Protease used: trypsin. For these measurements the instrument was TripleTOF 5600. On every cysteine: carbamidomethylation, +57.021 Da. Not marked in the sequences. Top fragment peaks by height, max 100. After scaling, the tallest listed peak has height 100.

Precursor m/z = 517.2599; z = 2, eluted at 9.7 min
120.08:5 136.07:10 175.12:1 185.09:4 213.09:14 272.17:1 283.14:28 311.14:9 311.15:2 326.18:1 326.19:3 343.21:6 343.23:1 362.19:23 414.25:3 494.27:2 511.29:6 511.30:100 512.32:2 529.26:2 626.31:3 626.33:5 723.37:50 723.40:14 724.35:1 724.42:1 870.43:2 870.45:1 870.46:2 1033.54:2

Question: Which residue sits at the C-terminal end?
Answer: R (arginine).

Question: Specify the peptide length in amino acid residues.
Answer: The peptide is 9 residues long.

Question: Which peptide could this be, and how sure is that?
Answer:
1) YFPDPAPAR, 0.99

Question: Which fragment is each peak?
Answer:
120.08 → immonium F
136.07 → immonium Y
175.12 → y1
185.09 → internal PD-CO
213.09 → internal PD
283.14 → a2
311.14 → b2
326.19 → y3-NH3
343.21 → y3
362.19 → y7++
414.25 → y4
494.27 → y5-NH3
511.30 → y5
626.33 → y6
723.37 → y7
870.45 → y8

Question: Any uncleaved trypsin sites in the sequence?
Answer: Count: 0.

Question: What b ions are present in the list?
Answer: b2.